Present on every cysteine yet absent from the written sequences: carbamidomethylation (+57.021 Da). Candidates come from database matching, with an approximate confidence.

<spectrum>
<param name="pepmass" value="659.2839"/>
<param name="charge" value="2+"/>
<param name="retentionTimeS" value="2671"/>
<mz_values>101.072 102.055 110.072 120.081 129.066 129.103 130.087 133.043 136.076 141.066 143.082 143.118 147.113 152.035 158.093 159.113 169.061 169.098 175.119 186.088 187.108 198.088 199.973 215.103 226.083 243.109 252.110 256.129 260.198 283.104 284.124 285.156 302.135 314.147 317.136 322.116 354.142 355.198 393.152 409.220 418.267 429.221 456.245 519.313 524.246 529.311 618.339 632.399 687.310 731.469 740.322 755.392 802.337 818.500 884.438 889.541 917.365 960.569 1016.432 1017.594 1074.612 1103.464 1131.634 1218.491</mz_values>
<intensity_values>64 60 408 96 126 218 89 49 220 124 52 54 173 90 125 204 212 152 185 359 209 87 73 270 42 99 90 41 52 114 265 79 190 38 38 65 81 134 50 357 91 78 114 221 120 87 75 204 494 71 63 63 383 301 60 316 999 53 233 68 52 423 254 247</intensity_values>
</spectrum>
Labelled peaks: 175.119: y1 +R; 409.220: y3 +SF; 524.246: y4 +D; 687.310: y5 +Y; 802.337: y6 +D; 917.365: y7 +D; 1016.432: y8 +V; 1103.464: y9 +S; 1218.491: y10 +D; 215.103: b2 +VD; 302.135: b3 +S; 158.093: y1-NH3; 284.124: b3-H2O; 187.108: a2; 120.081: imm(F); 136.076: imm(Y)
Putative peptide: VDSVDDYDSFR (0.99)
Modified residues: none
Chemical formula: C56H80N14O23
Error: +0.9 ppm
Bond coverage: 9 of 10
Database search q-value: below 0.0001
Source protein: Formimidoylglutamase (hutG, A0AAE6M9M9)
Precursor neutral mass: 1316.553 Da
Order taken from the database: S9-F10

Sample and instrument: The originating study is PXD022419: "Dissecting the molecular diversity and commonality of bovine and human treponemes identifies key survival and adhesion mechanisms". Experimental condition: organism: Treponema phagedenis; material: cell pellet. The peptides come from proteins digested with trypsin. Analysis was carried out on Q Exactive.